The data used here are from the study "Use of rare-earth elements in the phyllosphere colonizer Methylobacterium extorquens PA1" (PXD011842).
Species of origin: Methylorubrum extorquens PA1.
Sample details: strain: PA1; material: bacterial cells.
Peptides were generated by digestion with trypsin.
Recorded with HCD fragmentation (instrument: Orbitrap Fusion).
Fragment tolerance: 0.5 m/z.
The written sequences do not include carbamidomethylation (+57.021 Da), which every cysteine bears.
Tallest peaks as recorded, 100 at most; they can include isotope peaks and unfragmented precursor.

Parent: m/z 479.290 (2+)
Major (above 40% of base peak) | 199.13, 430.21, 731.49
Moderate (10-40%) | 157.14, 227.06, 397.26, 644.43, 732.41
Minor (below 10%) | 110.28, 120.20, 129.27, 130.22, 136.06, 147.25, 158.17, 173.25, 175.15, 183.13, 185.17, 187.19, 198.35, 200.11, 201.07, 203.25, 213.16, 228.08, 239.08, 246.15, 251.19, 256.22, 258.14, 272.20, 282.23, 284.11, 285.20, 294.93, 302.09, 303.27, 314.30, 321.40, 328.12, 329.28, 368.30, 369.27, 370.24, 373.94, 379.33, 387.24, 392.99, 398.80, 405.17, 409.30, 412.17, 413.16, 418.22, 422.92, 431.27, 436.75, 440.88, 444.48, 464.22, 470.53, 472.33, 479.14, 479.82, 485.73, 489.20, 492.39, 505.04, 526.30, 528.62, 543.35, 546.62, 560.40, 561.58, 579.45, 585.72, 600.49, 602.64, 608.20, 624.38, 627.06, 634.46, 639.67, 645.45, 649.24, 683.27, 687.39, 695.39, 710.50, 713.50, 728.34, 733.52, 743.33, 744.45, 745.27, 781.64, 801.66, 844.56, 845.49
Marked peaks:
y7: 731.49
a2: 199.13
y4: 430.21
b2: 227.06
y7 isotope: 732.41
y6: 644.43
y1-H2O: 157.14
b4-H2O: 397.26
b3: 314.30
y5: 543.35
y4 isotope: 431.27
y5-NH3: 526.30
y8: 844.56
y1: 175.15
y6 isotope: 645.45
y8 isotope: 845.49
Best match: IISTIPTGR 99%
Molecular formula: C42H76N12O13
Theoretical neutral mass: 956.5655 Da
Matched intensity: 60%
Bond coverage: 6 of 8
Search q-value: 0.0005
Neutral mass: 956.565 Da
Residues whose order the peaks leave open: P6-G8